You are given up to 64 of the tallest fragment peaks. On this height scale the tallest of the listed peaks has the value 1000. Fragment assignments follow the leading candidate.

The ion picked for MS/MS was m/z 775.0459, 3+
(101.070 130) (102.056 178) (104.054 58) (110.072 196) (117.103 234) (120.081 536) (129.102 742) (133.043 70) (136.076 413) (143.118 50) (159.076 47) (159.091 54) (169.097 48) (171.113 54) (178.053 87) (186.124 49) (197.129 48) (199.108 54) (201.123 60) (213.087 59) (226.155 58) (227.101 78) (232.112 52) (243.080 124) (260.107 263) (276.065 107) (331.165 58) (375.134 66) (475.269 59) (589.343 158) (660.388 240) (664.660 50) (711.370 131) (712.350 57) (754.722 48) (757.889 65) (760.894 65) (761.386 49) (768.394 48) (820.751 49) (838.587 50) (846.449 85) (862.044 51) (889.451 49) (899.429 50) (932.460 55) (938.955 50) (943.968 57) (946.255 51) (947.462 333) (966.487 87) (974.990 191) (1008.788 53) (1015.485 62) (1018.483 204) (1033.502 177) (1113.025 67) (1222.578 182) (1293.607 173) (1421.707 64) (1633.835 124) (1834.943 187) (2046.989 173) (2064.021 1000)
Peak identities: 589.343 is y5, 660.388 is y6, 947.462 is y9, 1018.483 is y10, 1222.578 is y12, 1293.607 is y13, 1421.707 is y14, 711.370 is y14++, 760.894 is y15++, 889.451 is y18++, 1834.943 is y19, 974.990 is y20++, 2064.021 is y21, 260.107 is b2, 375.134 is b3, 475.269 is y4-NH3, 966.487 is y20-NH3++, 2046.989 is y21-NH3, 232.112 is a2, 143.118 is internal GL-CO, 169.097 is internal AP, 171.113 is internal GL, 276.065 is internal C[+57.0215]D, 120.081 is immonium F, 133.043 is immonium C(cam)
Potential peptides:
1) VC[+57.0215]DNGSGLVKAGFAGDDAPRAVF - 0.99
Modified residues: carbamidomethylation on C2 | Elemental formula: C100H155N29O33S | Calculated monoisotopic mass: 2322.1063 Da | Mass error: +4.1 ppm | Explained intensity: 53% | Order not fixed by the main ion series: V1-C2, S6-L8, G12-F13, G15-D17, P19-F23

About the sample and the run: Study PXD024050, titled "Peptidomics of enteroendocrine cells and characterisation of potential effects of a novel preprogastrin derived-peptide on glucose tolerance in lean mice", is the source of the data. The sample was taken from Mus musculus. The spectra come from peptides that were not subjected to protease digestion. Note that the instrument was Q Exactive.